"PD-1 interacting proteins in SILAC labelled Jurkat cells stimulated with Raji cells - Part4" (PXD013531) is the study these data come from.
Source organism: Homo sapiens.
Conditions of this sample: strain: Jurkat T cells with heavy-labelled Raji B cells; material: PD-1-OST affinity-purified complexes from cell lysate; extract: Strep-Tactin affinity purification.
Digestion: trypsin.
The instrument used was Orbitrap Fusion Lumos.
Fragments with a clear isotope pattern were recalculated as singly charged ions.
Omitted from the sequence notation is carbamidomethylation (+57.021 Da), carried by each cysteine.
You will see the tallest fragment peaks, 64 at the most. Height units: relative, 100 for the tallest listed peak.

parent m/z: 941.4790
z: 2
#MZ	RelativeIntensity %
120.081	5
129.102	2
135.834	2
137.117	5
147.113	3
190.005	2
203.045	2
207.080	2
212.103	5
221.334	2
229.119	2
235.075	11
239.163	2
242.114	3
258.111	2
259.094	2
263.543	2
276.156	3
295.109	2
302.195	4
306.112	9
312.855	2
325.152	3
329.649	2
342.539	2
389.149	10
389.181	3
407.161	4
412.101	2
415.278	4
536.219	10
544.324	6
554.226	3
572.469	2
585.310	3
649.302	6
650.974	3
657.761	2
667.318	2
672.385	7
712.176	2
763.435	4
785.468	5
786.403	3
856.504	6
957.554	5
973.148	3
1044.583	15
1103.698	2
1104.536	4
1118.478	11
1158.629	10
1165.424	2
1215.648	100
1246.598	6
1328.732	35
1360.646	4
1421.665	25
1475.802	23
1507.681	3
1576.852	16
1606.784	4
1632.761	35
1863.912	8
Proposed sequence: M[+15.9949]SATFIGNSTAIQELFK[+8.0142]
ID confidence: 0.99
Other candidates: -
Modifications: oxidation on M1 and a heavy SILAC label on K17
Molecular formula: C77[13C]6H132N18[15N]2O27S
Calculated monoisotopic mass: 1880.9433 Da
Mass error: +0.1 ppm
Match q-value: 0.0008
Explained peaks: imm. F 120.081 | y1-18 137.117 | a2 207.080 | b2 235.075 | b3-64 242.114 | internal QE 258.111 | y2 302.195 | b3 306.112 | b4-18 389.149 | b4 407.161 | y3 415.278 | b5-18 536.219 | y4 544.324 | b5 554.226 | b6-18 649.302 | b6 667.318 | y5 672.385 | y6 785.468 | y7 856.504 | y8 957.554 | y9 1044.583 | y10 1158.629 | y11 1215.648 | y12 1328.732 | y13 1475.802 | y14 1576.852